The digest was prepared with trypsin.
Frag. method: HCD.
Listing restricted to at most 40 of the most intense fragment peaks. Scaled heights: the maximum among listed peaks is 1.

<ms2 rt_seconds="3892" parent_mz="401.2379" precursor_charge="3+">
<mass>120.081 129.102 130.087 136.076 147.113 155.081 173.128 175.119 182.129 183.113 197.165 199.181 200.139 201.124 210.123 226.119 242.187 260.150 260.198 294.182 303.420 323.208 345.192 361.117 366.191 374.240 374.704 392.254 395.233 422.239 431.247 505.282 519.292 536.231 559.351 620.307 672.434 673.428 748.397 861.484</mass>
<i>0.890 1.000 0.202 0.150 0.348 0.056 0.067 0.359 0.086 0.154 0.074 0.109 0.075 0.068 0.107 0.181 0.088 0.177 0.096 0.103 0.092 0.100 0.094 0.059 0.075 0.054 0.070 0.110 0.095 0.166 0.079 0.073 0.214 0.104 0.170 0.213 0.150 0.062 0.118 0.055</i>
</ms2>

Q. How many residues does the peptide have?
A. Residue count: 10.

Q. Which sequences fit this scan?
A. QVILKDMNLK
Confidence: 0.99

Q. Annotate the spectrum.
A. y(1) = 147.113, y(2) = 260.198, y(3) = 374.240, y(4) = 505.282, y(5) = 620.307, y(6) = 748.397, y(6) 2+ = 374.704, y(7) = 861.484, y(7) 2+ = 431.247, y(1)-H2O = 129.102, y(1)-NH3 = 130.087, y(2)-H2O = 242.187, y(6)-NH3 2+ = 366.191, y(7)-H2O 2+ = 422.239, b(2)-H2O = 210.123, b(3)-H2O = 323.208, b(9)-H2O 2+ = 519.292, a(2) = 200.139, parent-H2O 3+ = 395.233, int. DMN = 361.117

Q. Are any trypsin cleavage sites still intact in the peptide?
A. Cleavage was missed after K5, for a total of 1.

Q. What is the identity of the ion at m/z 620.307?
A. Peak at m/z 620.307, assigned y(5): the last 5 residues (DMNLK), charge 1+.

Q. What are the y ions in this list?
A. y1, y2, y3, y4, y5, y6 and y7.

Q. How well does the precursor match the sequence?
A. Calculation gives m/z 401.2373, hence an error of +1.5 ppm.